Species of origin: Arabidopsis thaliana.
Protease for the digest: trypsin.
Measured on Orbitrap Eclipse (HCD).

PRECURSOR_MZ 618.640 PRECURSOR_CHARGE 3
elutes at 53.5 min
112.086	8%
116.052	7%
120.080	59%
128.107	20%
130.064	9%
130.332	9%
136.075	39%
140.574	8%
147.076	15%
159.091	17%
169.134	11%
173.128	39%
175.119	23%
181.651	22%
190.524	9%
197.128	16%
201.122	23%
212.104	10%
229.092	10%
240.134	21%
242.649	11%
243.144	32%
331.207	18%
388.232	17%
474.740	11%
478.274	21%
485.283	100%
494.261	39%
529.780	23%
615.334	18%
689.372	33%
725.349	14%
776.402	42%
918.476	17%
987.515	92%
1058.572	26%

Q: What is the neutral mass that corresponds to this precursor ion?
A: Taking the proton mass 1.00728 off the m/z and then multiplying by 3 gives 1852.898 Da.

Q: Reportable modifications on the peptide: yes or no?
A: Nope.

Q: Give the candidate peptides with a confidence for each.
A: VTGFYNNAPQFHFVGR
Probability: 99%

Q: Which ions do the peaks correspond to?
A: {"y1": 175.119, "y3": 331.207, "y4": 478.274, "y5": 615.334, "y8": 987.515, "y8^2": 494.261, "y9^2": 529.780, "y12^2": 725.349, "b2": 201.122, "b3-18": 240.134, "a2": 173.128, "int NN": 229.092, "imm. R-17": 112.086, "imm. F": 120.080, "imm. Y": 136.075}

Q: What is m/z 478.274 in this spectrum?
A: m/z 478.274 = y4; the last 4 residues (FVGR), charge 1+.